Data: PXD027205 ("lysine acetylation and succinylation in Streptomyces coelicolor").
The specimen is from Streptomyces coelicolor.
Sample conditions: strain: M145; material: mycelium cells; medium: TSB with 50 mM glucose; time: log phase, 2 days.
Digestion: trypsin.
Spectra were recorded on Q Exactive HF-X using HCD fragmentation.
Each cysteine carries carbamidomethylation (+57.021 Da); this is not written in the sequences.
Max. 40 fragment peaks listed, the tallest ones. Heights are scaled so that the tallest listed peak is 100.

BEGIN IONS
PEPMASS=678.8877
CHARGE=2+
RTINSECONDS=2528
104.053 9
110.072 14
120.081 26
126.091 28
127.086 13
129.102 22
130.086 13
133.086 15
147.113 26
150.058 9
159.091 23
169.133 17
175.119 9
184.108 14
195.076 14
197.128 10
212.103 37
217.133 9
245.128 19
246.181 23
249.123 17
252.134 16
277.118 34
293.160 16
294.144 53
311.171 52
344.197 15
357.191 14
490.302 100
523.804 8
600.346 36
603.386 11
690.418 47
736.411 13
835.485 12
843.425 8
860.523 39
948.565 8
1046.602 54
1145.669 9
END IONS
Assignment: NPVWK(ac)SLPFVK
Confidence: 99%
Elemental formula: C67H101N15O15
Calculated mass: 1355.7602 Da
Intensity explained: 77%
Backbone bonds with an ion: 8 of 10
Protein match: Possible binding-protein-dependent transport lipoprotein (SCO7399, Q9L178)
Protein's organism: Streptomyces coelicolor
Observed mass: 1355.761 Da
Peak identities: imm(F) at 120.081; imm(K(ac)-NH3) at 126.091; y1-H2O+ at 129.102; y1-NH3+ at 130.086; y1+ at 147.113; imm(W) at 159.091; int PV-CO at 169.133; a2+ at 184.108; b2-NH3+ at 195.076; int PV at 197.128; b2+ at 212.103; int PF-CO at 217.133; int PF at 245.128; y2+ at 246.181; b3-H2O+ at 293.160; b3-NH3+ at 294.144; b3+ at 311.171; int PFV at 344.197; int WK(ac) at 357.191; y4+ at 490.302; y8++ at 523.804; y5+ at 603.386; y6+ at 690.418; y7+ at 860.523; y8+ at 1046.602; y9+ at 1145.669